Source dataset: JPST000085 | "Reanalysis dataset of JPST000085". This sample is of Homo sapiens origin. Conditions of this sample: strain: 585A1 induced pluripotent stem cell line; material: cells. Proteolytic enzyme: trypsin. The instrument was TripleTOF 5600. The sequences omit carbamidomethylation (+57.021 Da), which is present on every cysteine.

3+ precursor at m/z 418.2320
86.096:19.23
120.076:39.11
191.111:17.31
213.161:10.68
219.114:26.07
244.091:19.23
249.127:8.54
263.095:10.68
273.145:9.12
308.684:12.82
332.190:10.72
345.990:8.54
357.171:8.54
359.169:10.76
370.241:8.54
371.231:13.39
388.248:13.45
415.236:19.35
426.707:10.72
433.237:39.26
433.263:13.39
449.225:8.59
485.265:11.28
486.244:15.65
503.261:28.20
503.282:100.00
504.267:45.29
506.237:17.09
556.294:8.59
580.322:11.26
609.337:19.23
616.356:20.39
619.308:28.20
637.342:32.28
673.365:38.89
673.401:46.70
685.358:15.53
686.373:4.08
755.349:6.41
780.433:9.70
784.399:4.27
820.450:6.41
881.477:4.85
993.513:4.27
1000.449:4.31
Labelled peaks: imm. L/I at 86.096; b2 at 219.114; int(DQ) at 244.091; y5++ at 308.684; y3-NH3 at 371.231; b4-H2O at 415.236; b4 at 433.237; y4-H2O at 485.265; y4 at 503.282; b5 at 580.322; a6 at 609.337; y5 at 616.356; b6 at 637.342; y6 at 673.401; y7 at 820.450; b9 at 993.513
Proposed sequence: FALTFGLDQIK - possible; alternatively FALTFGLDQLK - possible
The I/L forms fit the peaks equally well.
Observed mass: 1251.674 Da